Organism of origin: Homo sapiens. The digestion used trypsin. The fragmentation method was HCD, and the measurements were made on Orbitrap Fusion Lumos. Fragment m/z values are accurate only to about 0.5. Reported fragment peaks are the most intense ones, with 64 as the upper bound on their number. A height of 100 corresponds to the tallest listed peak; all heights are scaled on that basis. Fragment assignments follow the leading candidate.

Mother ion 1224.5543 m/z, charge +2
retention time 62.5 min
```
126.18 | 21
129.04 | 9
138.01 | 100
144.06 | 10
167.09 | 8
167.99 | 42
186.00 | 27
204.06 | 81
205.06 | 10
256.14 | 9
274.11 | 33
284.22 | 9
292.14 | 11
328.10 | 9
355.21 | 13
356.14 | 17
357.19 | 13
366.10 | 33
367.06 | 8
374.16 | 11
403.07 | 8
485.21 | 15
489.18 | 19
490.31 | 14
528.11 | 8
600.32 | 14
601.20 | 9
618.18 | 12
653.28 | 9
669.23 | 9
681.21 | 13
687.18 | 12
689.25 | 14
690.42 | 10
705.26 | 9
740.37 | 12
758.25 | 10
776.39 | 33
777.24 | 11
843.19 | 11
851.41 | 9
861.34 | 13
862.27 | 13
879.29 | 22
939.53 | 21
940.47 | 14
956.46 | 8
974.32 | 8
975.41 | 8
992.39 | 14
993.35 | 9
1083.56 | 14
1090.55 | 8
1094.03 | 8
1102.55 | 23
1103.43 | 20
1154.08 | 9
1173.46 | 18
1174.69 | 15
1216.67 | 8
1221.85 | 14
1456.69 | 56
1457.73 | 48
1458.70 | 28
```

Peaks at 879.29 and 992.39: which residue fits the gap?
A gap of 113.10 fits leucine or isoleucine (L/I), residue mass 113.08.

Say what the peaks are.
489.18: y4, 689.25: y6 +TV, 776.39: y7 +S, 939.53: y8 +Y, 1102.55: y9 +Y, 1173.46: y10 +A, 1456.69: y12 +PW, 618.18: b7, 705.26: b8 +S, 879.29: b10 +AC, 992.39: b11 +I, 129.04: y1-H2O, 356.14: b5-H2O, 485.21: b6-H2O, 687.18: b8-H2O, 758.25: b9-H2O, 861.34: b10-H2O, 974.32: b11-H2O, 374.16: b5 or y3, 777.24: y7 iso1, 940.47: y8 iso1, 993.35: b11 iso1, 1103.43: y9 iso1, 1457.73: y12 iso1

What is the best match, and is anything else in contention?
- SGAGTEDSACIPWAYYSTVDQVK (0.99)

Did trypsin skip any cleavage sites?
No.

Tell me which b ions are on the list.
b7, b8, b10 and b11.

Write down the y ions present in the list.
y4, y6, y7, y8, y9, y10 and y12.

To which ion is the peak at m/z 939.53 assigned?
The m/z 939.53 peak is y8, meaning the last 8 residues (YSTVDQVK), charge 1+.